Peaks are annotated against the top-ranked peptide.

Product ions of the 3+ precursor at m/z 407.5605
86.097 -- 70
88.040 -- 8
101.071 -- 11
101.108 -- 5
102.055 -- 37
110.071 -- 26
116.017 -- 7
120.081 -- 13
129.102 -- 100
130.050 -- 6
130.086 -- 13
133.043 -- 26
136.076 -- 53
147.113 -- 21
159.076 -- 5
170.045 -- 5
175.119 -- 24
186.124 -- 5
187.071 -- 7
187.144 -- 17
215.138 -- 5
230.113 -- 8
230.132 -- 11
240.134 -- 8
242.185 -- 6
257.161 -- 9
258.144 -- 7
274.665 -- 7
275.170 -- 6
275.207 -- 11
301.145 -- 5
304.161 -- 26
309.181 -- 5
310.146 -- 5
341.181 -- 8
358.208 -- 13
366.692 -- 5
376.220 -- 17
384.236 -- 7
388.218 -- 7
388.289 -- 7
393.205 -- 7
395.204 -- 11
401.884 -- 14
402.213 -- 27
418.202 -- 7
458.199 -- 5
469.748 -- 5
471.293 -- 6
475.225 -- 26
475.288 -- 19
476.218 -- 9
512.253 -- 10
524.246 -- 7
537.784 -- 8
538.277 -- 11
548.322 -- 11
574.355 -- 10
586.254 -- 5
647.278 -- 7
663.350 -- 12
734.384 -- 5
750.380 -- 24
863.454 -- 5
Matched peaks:
Imm-L/I 86.097
Imm-D 88.040
Imm-Q 101.071
a1 101.108
b2-H2O^2 120.081
y1-H2O 129.102
y1-NH3 130.086
Imm-C(cam) 133.043
y1 147.113
b2-NH3 240.134
b2 257.161
y4^2 274.665
y2 275.207
b3-NH3 341.181
b3 358.208
y6-H2O^2 366.692
y3 388.289
parent-NH3^3 401.884
internal C(+57.02)LK 402.213
b4 471.293
b9^2 537.784
y9-NH3^2 538.277
y4 548.322
y5 663.350
y6 750.380
Possible sequences:
1. KQTLSDC(+57.02)LKK	99%
Mass error: +0.2 ppm
Share of listed intensity explained: 50%
Order not shown by the fragments: K1-Q2

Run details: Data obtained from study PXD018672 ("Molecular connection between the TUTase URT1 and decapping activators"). Sample source (organism): Arabidopsis thaliana.